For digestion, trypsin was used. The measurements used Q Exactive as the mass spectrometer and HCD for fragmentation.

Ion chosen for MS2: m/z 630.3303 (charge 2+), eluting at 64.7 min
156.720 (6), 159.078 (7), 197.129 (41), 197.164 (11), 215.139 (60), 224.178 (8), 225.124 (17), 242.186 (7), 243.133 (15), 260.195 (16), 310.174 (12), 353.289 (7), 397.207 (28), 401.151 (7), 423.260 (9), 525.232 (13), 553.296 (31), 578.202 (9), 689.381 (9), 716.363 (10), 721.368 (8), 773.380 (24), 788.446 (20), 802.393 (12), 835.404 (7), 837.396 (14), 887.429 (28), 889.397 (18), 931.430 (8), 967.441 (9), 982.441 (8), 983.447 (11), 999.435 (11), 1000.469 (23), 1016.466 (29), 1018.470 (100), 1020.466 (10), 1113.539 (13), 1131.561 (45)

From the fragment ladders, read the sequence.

The precursor has m/z 630.3303 and charge 2+, which gives a neutral mass of 1258.646 Da.

The y ions, taken from the C-terminus, build up from water plus a proton (19.018):
y2 260.195: +241.177 = a gap, perhaps K + L/I
y3 423.260: +163.065 = Y
y? 802.393: +379.133 = a stretch of undetermined residues
y? 931.430: +129.037 = E
y? 1018.470: +87.040 = S
y? 1131.561: +113.091 = L/I
End of the y ladder to MH+: 128.09 = K

We read the b series from the N-terminus, starting from a proton (1.007):
b2 242.186: +241.179 = a gap, perhaps K + L/I
b? 837.396: +595.210 = a stretch of undetermined residues
b? 1000.469: +163.073 = Y
b? 1113.539: +113.070 = L/I
From the final b ion to the whole peptide (MH+ minus water): 128.10 = K

What the steps support is KLSE[379.133 Da]YLK; they leave the rest open. Each L may be isoleucine.

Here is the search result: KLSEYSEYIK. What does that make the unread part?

The gap of 379.133 is YSE, calculated 379.138.
Its calculated mass is 1258.645 Da, and the precursor gives 1258.646.

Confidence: 0.99
Fragment assignments: 1018.47 = y8+, 1131.56 = y9+, 1000.47 = b8+, 260.20 = y2+, 837.40 = b7+, 1113.54 = b9+, 802.39 = y6+, 983.45 = b8-NH3+, 423.26 = y3+, 982.44 = b8-H2O+, 224.18 = b2-H2O+, 931.43 = y7+, 242.19 = b2+